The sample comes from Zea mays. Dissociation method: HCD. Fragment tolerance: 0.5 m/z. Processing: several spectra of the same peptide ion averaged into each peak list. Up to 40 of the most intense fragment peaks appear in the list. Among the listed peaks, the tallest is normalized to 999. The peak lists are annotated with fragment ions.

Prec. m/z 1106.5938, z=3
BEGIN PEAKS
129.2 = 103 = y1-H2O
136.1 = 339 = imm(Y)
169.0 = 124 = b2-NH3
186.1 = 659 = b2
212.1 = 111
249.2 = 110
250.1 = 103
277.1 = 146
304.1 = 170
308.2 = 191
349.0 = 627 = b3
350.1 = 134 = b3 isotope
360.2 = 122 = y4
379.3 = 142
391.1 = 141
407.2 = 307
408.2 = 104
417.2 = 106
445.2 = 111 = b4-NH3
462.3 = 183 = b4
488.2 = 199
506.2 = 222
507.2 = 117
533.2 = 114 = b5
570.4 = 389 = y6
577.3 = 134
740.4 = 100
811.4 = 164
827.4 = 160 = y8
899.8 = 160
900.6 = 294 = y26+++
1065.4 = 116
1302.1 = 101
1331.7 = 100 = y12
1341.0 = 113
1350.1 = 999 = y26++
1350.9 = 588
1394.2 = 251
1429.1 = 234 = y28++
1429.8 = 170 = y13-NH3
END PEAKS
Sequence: ANYLASPPLVVAYALAGTVDIDFEKEPIGVGK
Confidence in the match: strong
PTMs: none | Formula: C154H241N35O46 | Theoretical neutral mass: 3316.7595 Da | Backbone bonds with an ion: 9 of 31 | Order not shown by the fragments: A1-N2, P7-D20, I21-E24, K25-E26, P27-I28, G29-K32